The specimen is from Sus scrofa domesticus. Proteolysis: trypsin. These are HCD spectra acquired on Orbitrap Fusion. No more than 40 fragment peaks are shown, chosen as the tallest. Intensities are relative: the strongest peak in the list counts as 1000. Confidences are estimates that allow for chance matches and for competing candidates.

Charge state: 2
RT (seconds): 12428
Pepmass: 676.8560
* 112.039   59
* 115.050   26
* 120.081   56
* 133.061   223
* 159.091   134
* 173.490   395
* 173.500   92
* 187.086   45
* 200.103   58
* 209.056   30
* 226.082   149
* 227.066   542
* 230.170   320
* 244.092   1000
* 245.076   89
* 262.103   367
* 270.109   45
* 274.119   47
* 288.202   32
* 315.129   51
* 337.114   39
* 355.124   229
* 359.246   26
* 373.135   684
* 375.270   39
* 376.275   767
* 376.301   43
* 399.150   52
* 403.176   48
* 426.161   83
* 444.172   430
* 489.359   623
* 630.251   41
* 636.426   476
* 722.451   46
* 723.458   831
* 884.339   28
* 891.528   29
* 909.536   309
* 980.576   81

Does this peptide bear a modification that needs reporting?
Yes. What should be reported: acetylation on the N-terminus and a TMT 6/10/11-plex tag on K9.

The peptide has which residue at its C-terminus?
Lysine (K).

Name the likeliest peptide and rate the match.
[Acetyl]-SDQAWSFLK[TMT6plex], probability 0.99

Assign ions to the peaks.
120.081  imm(F)
159.091  imm(W)
200.103  int QA
227.066  b2-H2O
230.170  whole tag
244.092  int DQ
245.076  b2
274.119  int WS
315.129  int DQA
355.124  b3-H2O
359.246  y1-NH3
373.135  b3
376.275  y1
426.161  b4-H2O
444.172  b4
489.359  y2
630.251  b5
636.426  y3
723.458  y4
891.528  y5-H2O
909.536  y5
980.576  y6

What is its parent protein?
ADP/ATP translocase (SLC25A4, A0A4X1VRN7), residues 2 to 10.

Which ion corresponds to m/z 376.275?
The signal at m/z 376.275 corresponds to y1, namely the last residue (K), charge 1+.

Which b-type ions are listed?
b2, b3, b4 and b5.